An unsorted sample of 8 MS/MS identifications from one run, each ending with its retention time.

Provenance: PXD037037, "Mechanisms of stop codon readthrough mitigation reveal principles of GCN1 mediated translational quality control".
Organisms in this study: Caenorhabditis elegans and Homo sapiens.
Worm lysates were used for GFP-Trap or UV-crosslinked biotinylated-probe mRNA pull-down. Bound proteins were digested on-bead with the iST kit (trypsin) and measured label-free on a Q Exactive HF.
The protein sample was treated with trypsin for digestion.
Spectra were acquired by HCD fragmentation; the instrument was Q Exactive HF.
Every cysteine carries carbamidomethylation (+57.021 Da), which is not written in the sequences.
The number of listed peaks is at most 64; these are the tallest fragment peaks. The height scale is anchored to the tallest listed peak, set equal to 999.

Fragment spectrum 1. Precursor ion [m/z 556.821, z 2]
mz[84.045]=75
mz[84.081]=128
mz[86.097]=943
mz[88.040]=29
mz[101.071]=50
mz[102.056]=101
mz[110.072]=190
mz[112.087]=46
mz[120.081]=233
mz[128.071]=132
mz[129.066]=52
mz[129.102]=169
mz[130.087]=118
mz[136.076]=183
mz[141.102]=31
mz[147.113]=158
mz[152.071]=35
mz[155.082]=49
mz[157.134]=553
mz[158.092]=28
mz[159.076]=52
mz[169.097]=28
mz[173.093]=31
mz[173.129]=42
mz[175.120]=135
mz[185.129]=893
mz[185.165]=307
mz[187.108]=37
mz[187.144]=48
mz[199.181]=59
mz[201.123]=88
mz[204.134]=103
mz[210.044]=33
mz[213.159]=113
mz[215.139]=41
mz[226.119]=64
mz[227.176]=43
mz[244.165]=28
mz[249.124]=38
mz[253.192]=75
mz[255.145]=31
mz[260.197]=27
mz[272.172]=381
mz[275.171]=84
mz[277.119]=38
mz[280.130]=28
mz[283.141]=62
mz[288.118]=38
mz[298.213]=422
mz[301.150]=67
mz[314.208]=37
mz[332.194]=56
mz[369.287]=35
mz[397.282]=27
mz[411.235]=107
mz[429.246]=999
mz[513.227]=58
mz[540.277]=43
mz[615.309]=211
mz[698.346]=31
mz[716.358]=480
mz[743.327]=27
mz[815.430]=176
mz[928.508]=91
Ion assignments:
- y1 +K, 147.11
- y2 +G, 204.13
- y3 +A, 275.17
- y4 +G, 332.19
- y5 +P, 429.25
- y7 +GE, 615.31
- y8 +T, 716.36
- y9 +V, 815.43
- y10 +L, 928.51
- b2 +AL, 185.13
- b3 +L, 298.21
- b4 +V, 397.28
- y1-H2O, 129.10
- y1-NH3, 130.09
- y2-NH3, 187.11
- y6-H2O, 540.28
- y8-H2O, 698.35
- a2, 157.13
- a4, 369.29
- int GA-CO, 101.07
- int GA, 129.07
- int PG, 155.08
- int TG, 159.08
- int VT-CO, 173.13
- int LV-CO, 185.17
- int LL-CO, 199.18
- int VT, 201.12
- int LV, 213.16
- int PGA, 226.12
- int LL, 227.18
- int PGAG, 283.14
- int TGE, 288.12
- int LVT, 314.21
- immonium E-H2O, 84.05
- immonium K-NH3, 84.08
- immonium L/I, 86.10
- immonium E, 102.06
Candidate: ALLVTGEPGAGK (99%)
RT: 68.1 min

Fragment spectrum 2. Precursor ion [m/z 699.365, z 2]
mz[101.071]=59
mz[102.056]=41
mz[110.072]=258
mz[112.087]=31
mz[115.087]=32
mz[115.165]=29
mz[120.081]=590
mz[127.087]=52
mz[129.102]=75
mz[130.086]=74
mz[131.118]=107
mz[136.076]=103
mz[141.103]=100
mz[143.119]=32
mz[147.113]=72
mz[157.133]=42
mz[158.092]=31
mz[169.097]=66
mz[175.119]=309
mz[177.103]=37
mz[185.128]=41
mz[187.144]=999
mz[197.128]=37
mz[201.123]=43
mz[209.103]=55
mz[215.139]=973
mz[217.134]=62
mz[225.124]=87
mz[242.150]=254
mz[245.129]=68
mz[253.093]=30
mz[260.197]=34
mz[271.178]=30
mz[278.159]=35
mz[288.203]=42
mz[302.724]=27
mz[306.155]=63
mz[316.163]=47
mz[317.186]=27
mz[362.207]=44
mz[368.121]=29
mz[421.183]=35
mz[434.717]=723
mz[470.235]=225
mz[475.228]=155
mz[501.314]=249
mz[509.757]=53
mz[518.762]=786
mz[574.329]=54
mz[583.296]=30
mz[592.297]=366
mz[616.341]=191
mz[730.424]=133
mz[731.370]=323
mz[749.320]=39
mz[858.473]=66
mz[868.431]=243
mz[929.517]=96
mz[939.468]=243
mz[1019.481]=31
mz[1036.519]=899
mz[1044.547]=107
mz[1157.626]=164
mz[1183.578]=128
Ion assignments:
- y1 +R, 175.12
- y2 +L, 288.20
- y4 +NV, 501.31
- y5 +D, 616.34
- y6 +D, 731.37
- y7 +H, 868.43
- y7 2+, 434.72
- y8 +A, 939.47
- y8 2+, 470.24
- y9 +P, 1036.52
- y9 2+, 518.76
- y10 +F, 1183.58
- y10 2+, 592.30
- b2 +TL, 215.14
- b3 +F, 362.21
- y1-NH3, 158.09
- y2-NH3, 271.18
- y9-NH3, 1019.48
- y9-H2O 2+, 509.76
- y10-H2O 2+, 583.30
- b2-H2O, 197.13
- a2, 187.14
- int PA-CO, 141.10
- int PA, 169.10
- int AH, 209.10
- int FP-CO, 217.13
- int FP, 245.13
- int HD, 253.09
- int PAH, 306.16
- int FPA, 316.16
- int HDD, 368.12
- int PAHD, 421.18
- immonium H, 110.07
- immonium R-NH3, 112.09
- immonium F, 120.08
Candidate: TLFPAHDDNVLR (99%)
RT: 86.6 min

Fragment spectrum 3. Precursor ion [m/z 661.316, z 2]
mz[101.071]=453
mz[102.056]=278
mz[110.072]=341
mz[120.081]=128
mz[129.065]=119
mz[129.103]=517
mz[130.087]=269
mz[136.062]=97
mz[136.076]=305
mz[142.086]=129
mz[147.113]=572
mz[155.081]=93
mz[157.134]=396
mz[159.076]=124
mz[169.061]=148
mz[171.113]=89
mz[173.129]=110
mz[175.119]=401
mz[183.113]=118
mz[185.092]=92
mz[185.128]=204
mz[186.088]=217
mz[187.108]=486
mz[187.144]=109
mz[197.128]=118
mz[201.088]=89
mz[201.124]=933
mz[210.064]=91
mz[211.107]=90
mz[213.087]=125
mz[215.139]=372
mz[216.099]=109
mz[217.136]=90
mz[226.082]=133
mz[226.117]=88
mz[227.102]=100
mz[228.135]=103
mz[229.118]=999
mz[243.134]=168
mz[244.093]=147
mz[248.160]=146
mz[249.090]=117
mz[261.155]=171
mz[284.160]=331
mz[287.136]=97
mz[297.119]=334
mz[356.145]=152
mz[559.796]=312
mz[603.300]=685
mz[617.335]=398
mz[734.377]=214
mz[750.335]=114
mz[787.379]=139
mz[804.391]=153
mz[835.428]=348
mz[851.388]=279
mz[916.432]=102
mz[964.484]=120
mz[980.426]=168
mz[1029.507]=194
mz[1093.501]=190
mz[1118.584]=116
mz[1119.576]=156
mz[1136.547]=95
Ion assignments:
- y1 +K, 147.11
- y2 +T, 248.16
- y5 +PEE, 603.30
- y6 +M[+15.9949], 750.34
- y7 +T, 851.39
- y8 +E, 980.43
- y9 +L, 1093.50
- b2 +VE, 229.12
- y1-H2O, 129.10
- y1-NH3, 130.09
- y7-CH4SO, 787.38
- y8-CH4SO, 916.43
- y9-CH4SO, 1029.51
- b2-H2O, 211.11
- a2, 201.12
- int PEE, 356.15
- immonium E, 102.06
Candidate: VELETM[+15.9949]PEETK (99%)
RT: 50.6 min

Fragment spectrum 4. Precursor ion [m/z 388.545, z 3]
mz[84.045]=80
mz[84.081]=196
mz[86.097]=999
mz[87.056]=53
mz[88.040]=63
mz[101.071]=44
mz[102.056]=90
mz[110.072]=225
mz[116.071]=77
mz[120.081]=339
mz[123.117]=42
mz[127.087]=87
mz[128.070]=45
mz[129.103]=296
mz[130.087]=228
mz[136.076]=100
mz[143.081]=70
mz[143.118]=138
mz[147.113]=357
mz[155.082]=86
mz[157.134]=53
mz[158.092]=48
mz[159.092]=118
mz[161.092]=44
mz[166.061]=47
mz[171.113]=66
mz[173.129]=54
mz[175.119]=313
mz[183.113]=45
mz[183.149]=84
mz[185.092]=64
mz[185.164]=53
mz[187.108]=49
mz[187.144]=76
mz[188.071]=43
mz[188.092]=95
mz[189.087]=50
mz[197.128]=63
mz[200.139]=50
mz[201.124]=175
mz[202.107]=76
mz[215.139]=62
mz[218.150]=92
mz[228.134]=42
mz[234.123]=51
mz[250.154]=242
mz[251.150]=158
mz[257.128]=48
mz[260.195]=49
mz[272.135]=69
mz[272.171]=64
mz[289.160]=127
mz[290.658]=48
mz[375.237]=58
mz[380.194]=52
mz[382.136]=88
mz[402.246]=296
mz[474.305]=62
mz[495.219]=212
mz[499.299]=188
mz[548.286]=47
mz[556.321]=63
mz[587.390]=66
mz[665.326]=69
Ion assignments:
- y1 +R, 175.12
- y2 +N, 289.16
- y3 +L, 402.25
- y4 +P, 499.30
- y4 2+, 250.15
- y5 +G, 556.32
- b2 +LH, 251.15
- b3 +E, 380.19
- b4 +D, 495.22
- b6 +LG, 665.33
- y1-NH3, 158.09
- y2-NH3, 272.14
- int GP-CO, 127.09
- int LG-CO, 143.12
- int GP, 155.08
- int LG, 171.11
- int LN-CO, 200.14
- int LN, 228.13
- int HED, 382.14
- immonium E-H2O, 84.05
- immonium L/I, 86.10
- immonium N, 87.06
- immonium D, 88.04
- immonium E, 102.06
- immonium H, 110.07
Candidate: LHEDLGPLNR (99%)
RT: 61.1 min

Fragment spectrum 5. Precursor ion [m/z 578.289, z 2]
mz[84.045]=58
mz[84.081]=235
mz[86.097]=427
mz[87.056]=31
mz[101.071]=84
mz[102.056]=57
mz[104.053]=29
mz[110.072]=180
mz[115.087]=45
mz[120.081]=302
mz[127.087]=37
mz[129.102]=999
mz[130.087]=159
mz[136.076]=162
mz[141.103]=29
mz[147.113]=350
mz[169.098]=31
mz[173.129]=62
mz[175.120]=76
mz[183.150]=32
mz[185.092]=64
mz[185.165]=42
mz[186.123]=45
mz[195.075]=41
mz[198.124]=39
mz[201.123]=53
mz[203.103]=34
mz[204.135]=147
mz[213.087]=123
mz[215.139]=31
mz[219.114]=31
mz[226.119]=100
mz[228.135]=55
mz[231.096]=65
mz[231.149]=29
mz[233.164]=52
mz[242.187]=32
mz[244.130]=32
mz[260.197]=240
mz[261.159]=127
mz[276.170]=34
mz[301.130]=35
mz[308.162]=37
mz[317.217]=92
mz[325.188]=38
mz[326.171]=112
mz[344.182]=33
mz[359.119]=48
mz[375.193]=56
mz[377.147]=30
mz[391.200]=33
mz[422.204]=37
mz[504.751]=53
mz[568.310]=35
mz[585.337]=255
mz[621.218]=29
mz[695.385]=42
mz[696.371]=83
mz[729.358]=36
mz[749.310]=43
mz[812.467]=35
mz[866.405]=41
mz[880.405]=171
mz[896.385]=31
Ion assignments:
- y1 +K, 147.11
- y2 +L, 260.20
- y7, 880.41
- y8 2+ +K, 504.75
- b2 +FK, 276.17
- b3 +D, 391.20
- b7, 896.39
- y1-H2O, 129.10
- y1-NH3, 130.09
- y2-H2O, 242.19
- int DEN, 359.12
- int NFD, 377.15
- immonium E-H2O, 84.05
- immonium K-NH3, 84.08
- immonium L/I, 86.10
- immonium N, 87.06
- immonium E, 102.06
- immonium F, 120.08
Candidate: FKDENFDLK (99%)
RT: 60.6 min

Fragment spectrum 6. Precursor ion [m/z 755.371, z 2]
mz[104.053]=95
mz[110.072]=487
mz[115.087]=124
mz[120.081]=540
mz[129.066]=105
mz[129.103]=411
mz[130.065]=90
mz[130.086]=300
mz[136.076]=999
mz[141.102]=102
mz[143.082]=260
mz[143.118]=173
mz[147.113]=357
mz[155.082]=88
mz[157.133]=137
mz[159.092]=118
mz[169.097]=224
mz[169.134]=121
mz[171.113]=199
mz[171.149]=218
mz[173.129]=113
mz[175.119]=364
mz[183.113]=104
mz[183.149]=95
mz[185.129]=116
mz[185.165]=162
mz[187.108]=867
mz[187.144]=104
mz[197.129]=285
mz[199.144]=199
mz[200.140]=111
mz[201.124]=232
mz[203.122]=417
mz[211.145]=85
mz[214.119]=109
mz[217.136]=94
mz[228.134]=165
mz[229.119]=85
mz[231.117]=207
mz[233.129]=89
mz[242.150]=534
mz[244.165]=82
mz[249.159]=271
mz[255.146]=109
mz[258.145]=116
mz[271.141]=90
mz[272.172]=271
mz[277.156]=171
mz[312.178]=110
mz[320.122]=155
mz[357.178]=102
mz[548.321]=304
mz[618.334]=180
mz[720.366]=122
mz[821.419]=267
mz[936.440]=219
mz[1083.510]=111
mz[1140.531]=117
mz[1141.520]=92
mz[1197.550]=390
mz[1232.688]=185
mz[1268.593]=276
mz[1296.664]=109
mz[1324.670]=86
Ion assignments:
- y1 +R, 175.12
- y2 +P, 272.17
- y4 +YL, 548.32
- y6 +GD, 720.37
- y7 +T, 821.42
- y8 +D, 936.44
- y9 +F, 1083.51
- y10 +G, 1140.53
- y11 +G, 1197.55
- y12 +A, 1268.59
- b2 +AA, 143.08
- b3 +V, 242.15
- y2-NH3, 255.15
- a2, 115.09
- int VAG, 228.13
- int GFD, 320.12
- immonium F, 120.08
- immonium Y, 136.08
Candidate: AAVAGGFDTGDYLPR (99%)
RT: 112.2 min

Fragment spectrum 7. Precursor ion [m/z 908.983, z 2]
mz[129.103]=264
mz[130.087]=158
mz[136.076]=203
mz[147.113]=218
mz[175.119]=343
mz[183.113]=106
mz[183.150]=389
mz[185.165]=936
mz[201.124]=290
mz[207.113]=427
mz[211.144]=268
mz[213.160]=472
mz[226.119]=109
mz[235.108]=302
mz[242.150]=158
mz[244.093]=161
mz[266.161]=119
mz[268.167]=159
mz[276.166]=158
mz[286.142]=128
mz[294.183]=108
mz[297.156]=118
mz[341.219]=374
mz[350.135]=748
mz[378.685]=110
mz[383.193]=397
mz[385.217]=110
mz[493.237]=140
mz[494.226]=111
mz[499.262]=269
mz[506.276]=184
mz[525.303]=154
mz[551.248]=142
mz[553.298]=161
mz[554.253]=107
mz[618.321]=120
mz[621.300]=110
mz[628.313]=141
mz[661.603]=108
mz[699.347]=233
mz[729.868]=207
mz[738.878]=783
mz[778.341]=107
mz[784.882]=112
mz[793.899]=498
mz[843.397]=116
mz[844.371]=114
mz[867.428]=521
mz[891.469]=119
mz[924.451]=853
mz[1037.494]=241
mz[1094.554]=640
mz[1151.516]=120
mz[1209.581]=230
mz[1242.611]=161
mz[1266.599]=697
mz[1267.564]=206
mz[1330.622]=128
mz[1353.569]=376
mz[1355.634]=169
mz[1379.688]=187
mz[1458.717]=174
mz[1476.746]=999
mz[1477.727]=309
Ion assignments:
- y1 +K, 147.11
- y3 +TH, 385.22
- y4 +N, 499.26
- y5 +E, 628.31
- y6 +A, 699.35
- y8 +PA, 867.43
- y9 +G, 924.45
- y11 +GL, 1094.55
- y12 +D, 1209.58
- y13 +G, 1266.60
- y14 +L, 1379.69
- y15 +P, 1476.75
- y15 2+, 738.88
- b2 +VI, 213.16
- b3 +Q, 341.22
- y1-H2O, 129.10
- y1-NH3, 130.09
- y2-H2O, 266.16
- y15-H2O, 1458.72
- y15-H2O 2+, 729.87
- y16-H2O 2+, 793.90
- a2, 185.17
- int PL-CO, 183.15
- int PL, 211.14
- int QP, 226.12
- int IQ, 242.15
- int EN, 244.09
- int PLG, 268.17
- int LGD, 286.14
- int GPAA, 297.16
- int PLGD, 383.19
- int PLGDGL, 553.30
Candidate: VIQPLGDGLGPAAENTHK (99%)
RT: 86.5 min

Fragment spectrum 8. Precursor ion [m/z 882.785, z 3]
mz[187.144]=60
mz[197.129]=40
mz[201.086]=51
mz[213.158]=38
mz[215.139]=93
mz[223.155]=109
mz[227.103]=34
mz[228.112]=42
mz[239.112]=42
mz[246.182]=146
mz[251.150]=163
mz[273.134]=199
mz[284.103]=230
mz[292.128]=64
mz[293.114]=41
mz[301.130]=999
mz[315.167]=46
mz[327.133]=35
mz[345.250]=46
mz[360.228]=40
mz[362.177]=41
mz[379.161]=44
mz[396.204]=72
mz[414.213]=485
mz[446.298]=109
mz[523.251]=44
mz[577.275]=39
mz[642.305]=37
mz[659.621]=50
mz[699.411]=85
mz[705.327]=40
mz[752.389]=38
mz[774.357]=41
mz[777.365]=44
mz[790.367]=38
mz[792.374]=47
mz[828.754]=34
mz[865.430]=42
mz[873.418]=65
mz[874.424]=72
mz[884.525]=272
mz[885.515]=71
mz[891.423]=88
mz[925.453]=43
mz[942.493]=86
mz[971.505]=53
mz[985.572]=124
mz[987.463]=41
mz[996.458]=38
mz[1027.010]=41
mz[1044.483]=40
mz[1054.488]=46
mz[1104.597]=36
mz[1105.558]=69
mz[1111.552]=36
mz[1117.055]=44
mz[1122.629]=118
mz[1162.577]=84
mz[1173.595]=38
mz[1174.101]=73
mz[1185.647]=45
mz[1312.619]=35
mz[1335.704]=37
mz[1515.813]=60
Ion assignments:
- y2 +VK, 246.18
- y3 +V, 345.25
- y4 +T, 446.30
- y8, 884.53
- y9 +T, 985.57
- y10 +H, 1122.63
- y17 2+, 971.51
- y19 2+ +YQ, 1117.06
- y20 2+ +L, 1173.60
- b2 +YH, 301.13
- b3 +L, 414.21
- b4 +Y, 577.28
- b5 +Q, 705.33
- b6 +S, 792.37
- b7 +V, 891.42
- b8 +Y, 1054.49
- b16 2+, 987.46
- b17 2+ +N, 1044.48
- y4-NH3 2+, 215.14
- y10-H2O, 1104.60
- y18-NH3 2+, 1027.01
- b3-H2O, 396.20
- b6-H2O, 774.36
- b7-H2O, 873.42
- b7-NH3, 874.42
- a2, 273.13
- int HL-CO, 223.16
- int HT, 239.11
- int HL, 251.15
- int YQ, 292.13
- int YE, 293.11
- int QSV, 315.17
- int YQS, 379.16
- y20 2+ isotope, 1174.10
Candidate: YHLYQSVYEQNVHTPNNITVVK (99%)
RT: 101.6 min